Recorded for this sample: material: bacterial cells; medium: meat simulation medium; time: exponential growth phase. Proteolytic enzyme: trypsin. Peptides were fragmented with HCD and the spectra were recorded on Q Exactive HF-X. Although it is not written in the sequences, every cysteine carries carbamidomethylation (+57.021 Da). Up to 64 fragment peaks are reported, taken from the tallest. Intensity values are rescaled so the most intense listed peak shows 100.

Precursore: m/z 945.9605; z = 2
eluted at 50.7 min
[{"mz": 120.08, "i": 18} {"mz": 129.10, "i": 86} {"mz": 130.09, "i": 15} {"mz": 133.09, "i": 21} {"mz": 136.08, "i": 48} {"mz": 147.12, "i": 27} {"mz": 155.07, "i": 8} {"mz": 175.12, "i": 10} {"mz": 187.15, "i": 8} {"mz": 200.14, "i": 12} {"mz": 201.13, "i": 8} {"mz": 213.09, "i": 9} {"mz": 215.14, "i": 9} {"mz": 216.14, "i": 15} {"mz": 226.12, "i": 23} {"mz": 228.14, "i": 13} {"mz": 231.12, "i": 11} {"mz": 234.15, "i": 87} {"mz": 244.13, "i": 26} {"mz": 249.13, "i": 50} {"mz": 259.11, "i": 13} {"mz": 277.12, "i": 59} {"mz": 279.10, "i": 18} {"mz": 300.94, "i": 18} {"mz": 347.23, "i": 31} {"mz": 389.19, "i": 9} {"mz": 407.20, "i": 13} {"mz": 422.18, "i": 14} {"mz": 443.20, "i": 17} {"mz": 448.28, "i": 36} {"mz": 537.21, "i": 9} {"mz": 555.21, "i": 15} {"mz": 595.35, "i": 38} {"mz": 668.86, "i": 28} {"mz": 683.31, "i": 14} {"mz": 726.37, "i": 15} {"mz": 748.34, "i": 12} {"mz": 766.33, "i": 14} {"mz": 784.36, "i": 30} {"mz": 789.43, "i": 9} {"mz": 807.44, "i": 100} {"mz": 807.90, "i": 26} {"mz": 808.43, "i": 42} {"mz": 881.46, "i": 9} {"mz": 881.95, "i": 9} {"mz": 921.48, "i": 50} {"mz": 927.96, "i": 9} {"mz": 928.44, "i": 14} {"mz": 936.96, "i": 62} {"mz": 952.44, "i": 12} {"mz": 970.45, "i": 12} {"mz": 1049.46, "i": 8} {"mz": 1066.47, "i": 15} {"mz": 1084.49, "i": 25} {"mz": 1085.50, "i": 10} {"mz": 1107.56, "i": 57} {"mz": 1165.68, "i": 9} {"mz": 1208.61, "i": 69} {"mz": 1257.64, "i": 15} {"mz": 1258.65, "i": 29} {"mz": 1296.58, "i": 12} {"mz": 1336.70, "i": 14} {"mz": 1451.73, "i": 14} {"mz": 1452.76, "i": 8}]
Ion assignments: y1 = 147.12; y2 = 234.15; y3 = 347.23; y4 = 448.28; y5 = 595.35; y7 = 807.44; y8 = 921.48; y9 = 1107.56; y10 = 1208.61; y11 = 1336.70; y11 2+ = 668.86; y12 = 1451.73; y12 2+ = 726.37; y13 2+ = 807.90; b2 = 277.12; b4 = 555.21; b5 = 683.31; b6 = 784.36; b7 = 970.45; b8 = 1084.49; y1-H2O = 129.10; y1-NH3 = 130.09; y2-H2O = 216.14; y7-H2O = 789.43; b2-H2O = 259.11; b3-H2O = 422.18; b4-H2O = 537.21; b7-H2O = 952.44; b8-H2O = 1066.47; a2 = 249.13; parent-H2O 2+ = 936.96; int TI-CO = 187.15; int IS = 201.13; int PD = 213.09; int TI = 215.14; int DK = 244.13; int YD = 279.10; int YDK = 407.20; F immonium = 120.08; Y immonium = 136.08
Putative IDs:
* EFYDKTWNPDFTISK (confident, 99%)
Calculated monoisotopic mass: 1889.8836 Da; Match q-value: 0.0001; Source protein: peptidylprolyl isomerase (BTBSAS_90081, A0A1D2KYS8); Protein positions: 141-155; Protein's organism: Brochothrix thermosphacta